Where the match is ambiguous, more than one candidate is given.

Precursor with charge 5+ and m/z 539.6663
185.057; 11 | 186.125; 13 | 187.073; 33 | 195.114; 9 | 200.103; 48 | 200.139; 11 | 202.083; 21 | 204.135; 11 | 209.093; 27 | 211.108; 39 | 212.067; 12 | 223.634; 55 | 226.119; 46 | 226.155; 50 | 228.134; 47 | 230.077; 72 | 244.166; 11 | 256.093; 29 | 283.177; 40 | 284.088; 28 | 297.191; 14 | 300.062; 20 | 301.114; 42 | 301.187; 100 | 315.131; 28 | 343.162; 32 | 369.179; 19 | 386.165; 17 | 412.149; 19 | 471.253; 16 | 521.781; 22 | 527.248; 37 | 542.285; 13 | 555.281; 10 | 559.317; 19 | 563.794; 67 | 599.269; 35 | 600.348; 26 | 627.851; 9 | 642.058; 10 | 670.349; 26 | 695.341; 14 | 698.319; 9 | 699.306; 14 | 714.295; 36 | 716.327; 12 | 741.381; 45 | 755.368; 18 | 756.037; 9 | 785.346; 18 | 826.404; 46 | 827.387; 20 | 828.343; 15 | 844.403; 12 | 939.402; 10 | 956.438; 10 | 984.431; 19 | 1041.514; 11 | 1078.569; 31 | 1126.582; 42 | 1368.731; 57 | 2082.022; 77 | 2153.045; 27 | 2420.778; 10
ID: LNDAQAPKEEDNN(deam)KPGKEDGNKPGK
Estimated probability: 35%
Lower-ranked matches: LNDAQAPKEEDN(deam)NKPGKEDGNKPGK (confidence 35%); LNDAQ(deam)APKEEDNNKPGKEDGNKPGK (confidence 10%); another sequence or form (confidence 20%)
Precursor neutral mass: 2693.295 Da
Fragment ions under the best match:
204.14,y(2)
301.19,y(3)
600.35,y(6)
844.40,y(8)
1126.58,y(11)
563.79,y(11)^2
627.85,y(12)^2
2082.02,y(19)
1041.51,y(19)^2
2153.05,y(20)
228.13,b(2)
343.16,b(3)
186.13,y(2)-H2O
283.18,y(3)-H2O
826.40,y(8)-H2O
827.39,y(8)-NH3
555.28,y(11)-NH3^2
211.11,b(2)-NH3
200.14,a(2)
297.19,internal APK
301.11,internal NDA
315.13,internal DAQ
386.17,internal DAQA
527.25,internal PGKED
599.27,internal PKEED

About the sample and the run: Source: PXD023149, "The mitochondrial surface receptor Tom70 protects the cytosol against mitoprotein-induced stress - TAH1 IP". Source organism: Saccharomyces cerevisiae. The sample: material: cell lysate; extract: GFP-Trap immunoprecipitate. Enzyme: trypsin. Mass spectrometer: Q Exactive HF. Processing: isotope clusters collapsed and converted to charge 1; other peaks left as measured.